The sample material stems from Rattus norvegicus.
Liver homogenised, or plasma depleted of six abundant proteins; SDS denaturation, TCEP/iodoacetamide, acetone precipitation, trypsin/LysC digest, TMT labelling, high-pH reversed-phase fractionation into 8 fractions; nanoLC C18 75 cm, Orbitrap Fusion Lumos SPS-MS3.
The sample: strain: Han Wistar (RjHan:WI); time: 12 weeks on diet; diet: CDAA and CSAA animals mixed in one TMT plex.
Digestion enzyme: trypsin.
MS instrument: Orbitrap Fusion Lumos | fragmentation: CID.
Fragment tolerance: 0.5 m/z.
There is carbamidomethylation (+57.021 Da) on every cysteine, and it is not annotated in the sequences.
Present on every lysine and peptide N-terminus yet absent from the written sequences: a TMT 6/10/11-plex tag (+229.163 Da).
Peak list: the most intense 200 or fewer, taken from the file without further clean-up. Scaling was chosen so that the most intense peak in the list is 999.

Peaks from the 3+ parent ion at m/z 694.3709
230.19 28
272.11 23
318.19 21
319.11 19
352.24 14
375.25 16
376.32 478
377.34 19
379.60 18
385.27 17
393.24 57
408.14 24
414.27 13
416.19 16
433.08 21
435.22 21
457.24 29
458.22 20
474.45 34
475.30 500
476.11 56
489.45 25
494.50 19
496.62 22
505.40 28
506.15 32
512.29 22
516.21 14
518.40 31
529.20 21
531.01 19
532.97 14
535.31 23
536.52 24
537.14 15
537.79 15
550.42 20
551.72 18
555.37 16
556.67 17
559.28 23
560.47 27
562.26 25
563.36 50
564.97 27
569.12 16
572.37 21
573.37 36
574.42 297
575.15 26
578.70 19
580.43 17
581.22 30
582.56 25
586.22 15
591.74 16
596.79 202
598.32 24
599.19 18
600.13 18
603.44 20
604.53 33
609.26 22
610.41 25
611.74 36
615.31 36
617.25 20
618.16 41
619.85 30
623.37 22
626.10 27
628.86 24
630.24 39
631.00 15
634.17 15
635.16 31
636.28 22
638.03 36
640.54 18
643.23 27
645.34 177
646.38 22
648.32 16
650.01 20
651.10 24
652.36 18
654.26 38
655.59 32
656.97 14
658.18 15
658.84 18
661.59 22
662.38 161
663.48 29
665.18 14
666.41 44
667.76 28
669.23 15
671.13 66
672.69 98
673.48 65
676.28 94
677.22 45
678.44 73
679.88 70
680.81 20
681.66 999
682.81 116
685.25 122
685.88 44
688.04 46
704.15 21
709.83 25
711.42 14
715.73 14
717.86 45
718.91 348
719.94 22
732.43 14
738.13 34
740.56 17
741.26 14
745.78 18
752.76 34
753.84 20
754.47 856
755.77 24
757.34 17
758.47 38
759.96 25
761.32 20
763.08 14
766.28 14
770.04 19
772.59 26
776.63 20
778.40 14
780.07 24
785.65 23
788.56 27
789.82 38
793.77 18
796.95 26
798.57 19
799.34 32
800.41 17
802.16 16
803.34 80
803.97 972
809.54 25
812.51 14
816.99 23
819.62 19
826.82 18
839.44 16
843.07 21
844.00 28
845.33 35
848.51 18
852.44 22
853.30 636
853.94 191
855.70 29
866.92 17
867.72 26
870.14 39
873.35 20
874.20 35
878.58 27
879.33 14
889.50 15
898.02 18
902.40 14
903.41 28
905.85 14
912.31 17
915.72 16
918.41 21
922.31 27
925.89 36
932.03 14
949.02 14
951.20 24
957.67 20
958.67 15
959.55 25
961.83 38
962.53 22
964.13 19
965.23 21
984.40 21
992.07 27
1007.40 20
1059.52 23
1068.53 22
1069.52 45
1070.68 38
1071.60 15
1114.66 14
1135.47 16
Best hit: EM[+15.9949]SGDLEQGMLAVVK, medium; alternatively EMSGDLEQGM[+15.9949]LAVVK, very low
The fragments leave the site open.
Peaks accounted for (top candidate): y1+ at 376.32 | y1+ isotope at 377.34 | y2+ at 475.30 | y2+ isotope at 476.11 | b2+ at 506.15 | y3+ at 574.42 | b9++ at 596.79 | y4+ at 645.34 | y4+ isotope at 646.38 | b10++ at 662.38 | b11++ at 718.91 | b12++ at 754.47 | y5+ at 758.47 | b13++ at 803.97 | b14++ at 853.30 | b7+ at 1007.40